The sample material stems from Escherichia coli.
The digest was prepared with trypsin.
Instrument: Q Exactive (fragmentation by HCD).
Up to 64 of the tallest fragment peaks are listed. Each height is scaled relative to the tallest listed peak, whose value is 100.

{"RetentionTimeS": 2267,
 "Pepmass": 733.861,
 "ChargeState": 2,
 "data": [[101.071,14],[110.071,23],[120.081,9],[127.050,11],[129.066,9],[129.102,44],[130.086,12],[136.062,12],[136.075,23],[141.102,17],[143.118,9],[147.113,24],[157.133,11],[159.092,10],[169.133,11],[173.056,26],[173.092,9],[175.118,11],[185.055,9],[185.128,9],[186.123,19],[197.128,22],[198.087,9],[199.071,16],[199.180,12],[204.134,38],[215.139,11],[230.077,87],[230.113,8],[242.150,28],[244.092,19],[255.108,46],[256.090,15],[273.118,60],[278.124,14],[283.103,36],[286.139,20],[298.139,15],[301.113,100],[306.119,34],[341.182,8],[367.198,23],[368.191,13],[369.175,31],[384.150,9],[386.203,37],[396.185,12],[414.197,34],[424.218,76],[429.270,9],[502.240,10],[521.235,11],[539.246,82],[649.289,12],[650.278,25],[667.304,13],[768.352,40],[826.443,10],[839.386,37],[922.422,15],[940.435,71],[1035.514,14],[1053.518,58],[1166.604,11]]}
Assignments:
101.071: Imm-Q
129.066: int. GA
129.102: y1-18
130.086: y1-17
136.075: Imm-Y
147.113: y1
157.133: int. AI-28
173.056: b2
173.092: int. TA
185.128: int. AI
186.123: y2-18
197.128: int. LT-18
204.134: y2
215.139: int. LT
230.077: b3
230.113: int. TQ
242.150: int. GAI
244.092: int. QN[+0.9840]
273.118: a4
283.103: b4-18
301.113: b4
367.198: y3
386.203: a5
396.185: b5-18
414.197: b5
424.218: y4
539.246: y5
650.278: y6-17
667.304: y6
768.352: y7
839.386: y8
922.422: y9-18
940.435: y9
1035.514: y10-18
1053.518: y10
1166.604: y11
Suggested sequence: GDGAILTATQN[+0.9840]GYGK
Match probability: 99%
Formula: C62H99N17O24 | Calculated monoisotopic mass: 1465.7049 Da | Cleavages seen: 13 of 14 | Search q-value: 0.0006 | Source protein: DNA gyrase subunit A (gyrA, P0AES4) | Location: 740-754 | Taxon: Escherichia coli